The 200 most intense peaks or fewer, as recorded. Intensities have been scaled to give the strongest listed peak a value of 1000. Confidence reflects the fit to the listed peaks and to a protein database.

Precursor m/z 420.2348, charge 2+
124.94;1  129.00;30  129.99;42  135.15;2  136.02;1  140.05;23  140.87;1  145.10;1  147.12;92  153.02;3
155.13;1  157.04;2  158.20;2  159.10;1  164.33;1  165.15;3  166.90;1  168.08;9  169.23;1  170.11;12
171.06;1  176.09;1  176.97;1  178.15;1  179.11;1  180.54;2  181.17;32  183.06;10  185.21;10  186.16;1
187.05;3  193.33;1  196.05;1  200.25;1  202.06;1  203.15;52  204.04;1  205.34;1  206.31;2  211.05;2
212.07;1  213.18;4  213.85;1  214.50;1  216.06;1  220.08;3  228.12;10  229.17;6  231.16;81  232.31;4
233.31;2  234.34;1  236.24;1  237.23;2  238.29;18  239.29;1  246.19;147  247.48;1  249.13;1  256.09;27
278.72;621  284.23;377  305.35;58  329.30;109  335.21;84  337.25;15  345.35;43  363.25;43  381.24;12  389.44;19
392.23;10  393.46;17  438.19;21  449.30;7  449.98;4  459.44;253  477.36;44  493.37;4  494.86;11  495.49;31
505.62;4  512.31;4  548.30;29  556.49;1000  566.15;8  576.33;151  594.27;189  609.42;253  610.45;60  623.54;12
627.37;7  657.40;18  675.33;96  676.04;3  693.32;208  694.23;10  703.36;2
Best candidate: [Gln->pyro-Glu]-QATPGGVVK [confident]
Mods: cyclisation to pyroglutamate on the N-terminus
Monoisotopic mass: 838.4549 Da
Mass error: +0.2 ppm
Backbone bonds with an ion: 7 of 8
Protein match: Large ribosomal subunit protein uL14 (rplN, P12875)
Location: 45-53
Residues the ladder does not order: Q1-A2
Assigned peaks:
| m/z | ion |
|---|---|
| 556.49 | y6+ |
| 278.72 | y6++ |
| 284.23 | b3+ |
| 459.44 | y5+ |
| 693.32 | b8+ |
| 594.27 | b7+ |
| 576.33 | b7-H2O+ |
| 246.19 | y2+ |
| 329.30 | y7++ |
| 675.33 | b8-H2O+ |
| 147.12 | y1+ |
| 477.36 | b6-H2O+ |
| 345.35 | y3+ |
| 363.25 | b4-H2O+ |
| 495.49 | b6+ |
| 256.09 | a3+ |
| 438.19 | b5+ |
| 694.23 | b8+ isotope |

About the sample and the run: The sample was obtained from Bacillus subtilis subsp. subtilis str. 168. Sample details: strain: 168; material: cells; medium: LB; extract: anti-FLAG affinity pull-down, in-gel tryptic digest. Digested with trypsin. MS used: Q Exactive Plus. MS2 resolution: low (0.5 m/z tolerance).